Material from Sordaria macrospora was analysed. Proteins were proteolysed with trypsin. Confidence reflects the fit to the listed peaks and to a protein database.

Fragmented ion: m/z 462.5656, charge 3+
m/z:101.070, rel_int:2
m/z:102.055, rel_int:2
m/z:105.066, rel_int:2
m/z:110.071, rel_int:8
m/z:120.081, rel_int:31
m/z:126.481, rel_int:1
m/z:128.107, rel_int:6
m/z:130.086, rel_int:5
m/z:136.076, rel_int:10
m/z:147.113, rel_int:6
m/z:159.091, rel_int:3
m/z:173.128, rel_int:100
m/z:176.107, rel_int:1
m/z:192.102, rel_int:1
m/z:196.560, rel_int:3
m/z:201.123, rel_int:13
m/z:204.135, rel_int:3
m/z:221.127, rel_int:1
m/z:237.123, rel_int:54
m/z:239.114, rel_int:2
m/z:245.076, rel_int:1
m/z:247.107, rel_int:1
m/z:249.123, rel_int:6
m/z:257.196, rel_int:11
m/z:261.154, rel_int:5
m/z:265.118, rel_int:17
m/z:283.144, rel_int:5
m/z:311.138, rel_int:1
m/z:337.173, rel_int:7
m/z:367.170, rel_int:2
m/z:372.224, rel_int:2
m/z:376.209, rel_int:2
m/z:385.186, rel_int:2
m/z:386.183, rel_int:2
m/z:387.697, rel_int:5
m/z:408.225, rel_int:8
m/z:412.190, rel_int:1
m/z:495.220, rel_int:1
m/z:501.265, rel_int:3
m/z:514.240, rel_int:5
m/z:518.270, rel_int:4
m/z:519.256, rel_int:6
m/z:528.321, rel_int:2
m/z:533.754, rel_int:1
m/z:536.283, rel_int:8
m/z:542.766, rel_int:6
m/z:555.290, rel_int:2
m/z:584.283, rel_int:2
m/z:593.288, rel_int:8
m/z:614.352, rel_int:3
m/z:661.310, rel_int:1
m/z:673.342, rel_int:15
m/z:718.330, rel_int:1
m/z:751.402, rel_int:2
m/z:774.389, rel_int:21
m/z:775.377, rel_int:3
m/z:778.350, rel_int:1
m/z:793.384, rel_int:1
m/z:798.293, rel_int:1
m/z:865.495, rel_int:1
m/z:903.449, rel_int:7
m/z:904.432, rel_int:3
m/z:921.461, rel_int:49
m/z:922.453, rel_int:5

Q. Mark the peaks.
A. 147.113 = y1 +K, 204.135 = y2 +G, 261.154 = y3 +G, 408.225 = y4 +F, 536.283 = y5 +Q, 673.342 = y6 +H, 337.173 = y6^2, 774.389 = y7 +T, 387.697 = y7^2, 921.461 = y8 +F, 542.766 = y9^2 +Y, 593.288 = y10^2 +T, 201.123 = b2 +SI, 130.086 = y1-NH3, 519.256 = y5-NH3, 903.449 = y8-H2O, 904.432 = y8-NH3, 533.754 = y9-H2O^2, 584.283 = y10-H2O^2, 173.128 = a2, 221.127 = internal FT-CO, 237.123 = internal TY-CO, 239.114 = internal TH, 247.107 = internal TY-H2O, 249.123 = internal FT, 265.118 = internal TY, 283.144 = internal YF-CO, 311.138 = internal YF, 367.170 = internal THQ, 386.183 = internal FTH, 412.190 = internal TYF, 514.240 = internal FTHQ, 101.070 = imm(Q), 110.071 = imm(H), 120.081 = imm(F), 136.076 = imm(Y)

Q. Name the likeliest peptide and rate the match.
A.
- SITYFTHQFGGK | near certain

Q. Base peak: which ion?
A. The signal at m/z 173.128 is annotated a2: the first 2 residues (SI), charge 1+, minus CO.